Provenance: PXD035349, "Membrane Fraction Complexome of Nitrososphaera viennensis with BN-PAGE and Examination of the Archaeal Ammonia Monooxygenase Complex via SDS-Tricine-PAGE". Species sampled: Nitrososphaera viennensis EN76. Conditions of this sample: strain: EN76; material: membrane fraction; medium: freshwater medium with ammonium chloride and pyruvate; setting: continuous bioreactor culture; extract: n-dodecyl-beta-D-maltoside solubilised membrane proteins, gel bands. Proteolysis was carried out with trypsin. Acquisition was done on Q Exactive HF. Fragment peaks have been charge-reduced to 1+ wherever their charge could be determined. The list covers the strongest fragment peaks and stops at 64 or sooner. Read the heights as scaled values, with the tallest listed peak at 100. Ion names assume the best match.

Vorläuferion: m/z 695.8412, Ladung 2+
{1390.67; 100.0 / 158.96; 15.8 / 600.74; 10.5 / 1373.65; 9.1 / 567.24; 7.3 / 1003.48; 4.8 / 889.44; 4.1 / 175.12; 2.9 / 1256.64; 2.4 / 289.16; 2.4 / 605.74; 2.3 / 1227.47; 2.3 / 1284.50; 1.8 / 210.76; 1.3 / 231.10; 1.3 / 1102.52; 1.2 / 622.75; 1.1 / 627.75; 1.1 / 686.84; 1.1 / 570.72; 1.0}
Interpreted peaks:
* 175.12 = y1
* 289.16 = y2
* 686.84 = parent-H2O(2+)
* 889.44 = y8
* 1102.52 = b10
* 1390.67 = parent
Sequences that fit:
1. RVMDELAGTENR (prob. 0.90)
Modified residues: none
Theoretical neutral mass: 1389.6671 Da
Precursor mass error: +0.6 ppm
Share of listed intensity explained: 64%
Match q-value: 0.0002
From protein: LemA family protein (NVIE_017520, A0A060HLB9)
Position in protein: 128-139
Observed mass: 1389.668 Da